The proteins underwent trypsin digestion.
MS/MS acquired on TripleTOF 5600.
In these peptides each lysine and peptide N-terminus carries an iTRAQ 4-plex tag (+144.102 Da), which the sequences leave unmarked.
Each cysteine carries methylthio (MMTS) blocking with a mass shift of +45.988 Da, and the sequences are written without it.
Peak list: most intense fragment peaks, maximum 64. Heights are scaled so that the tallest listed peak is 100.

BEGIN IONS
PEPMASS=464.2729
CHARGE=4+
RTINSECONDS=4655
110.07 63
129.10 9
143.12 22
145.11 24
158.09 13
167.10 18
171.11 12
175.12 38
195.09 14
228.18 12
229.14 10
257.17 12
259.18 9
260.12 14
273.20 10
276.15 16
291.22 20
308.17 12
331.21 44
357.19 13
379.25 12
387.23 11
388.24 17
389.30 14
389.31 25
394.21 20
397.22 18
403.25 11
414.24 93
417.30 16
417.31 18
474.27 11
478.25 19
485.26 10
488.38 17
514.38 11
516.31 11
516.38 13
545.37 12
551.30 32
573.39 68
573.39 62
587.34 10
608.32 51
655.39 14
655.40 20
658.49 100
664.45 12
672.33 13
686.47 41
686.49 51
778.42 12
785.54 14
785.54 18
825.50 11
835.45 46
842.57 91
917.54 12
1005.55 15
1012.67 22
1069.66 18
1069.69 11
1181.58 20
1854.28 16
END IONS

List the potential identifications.
  KVGIVGLGGLGHM(+15.99)GVR (confidence 99%)

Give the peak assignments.
m/z 658.49: a(4)
m/z 414.24: y(4)-CH4SO
m/z 842.57: b(6)
m/z 110.07: immonium H
m/z 573.39: b(3)
m/z 608.32: y(6)-CH4SO
m/z 835.45: y(9)-CH4SO
m/z 331.21: y(3)
m/z 686.47: b(4)
m/z 175.12: y(1)
m/z 551.30: y(5)-CH4SO
m/z 389.31: a(1)
m/z 145.11: whole tag
m/z 1012.67: b(8)
m/z 478.25: y(4)
m/z 785.54: b(5)
m/z 417.31: b(1)
m/z 488.38: a(2)
m/z 158.09: y(1)-NH3
m/z 672.33: y(6)
m/z 516.38: b(2)
m/z 357.19: y(11)+++
m/z 308.17: int LGH
m/z 1069.69: b(9)

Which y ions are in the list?
y1, y3, y4, y6 and y11.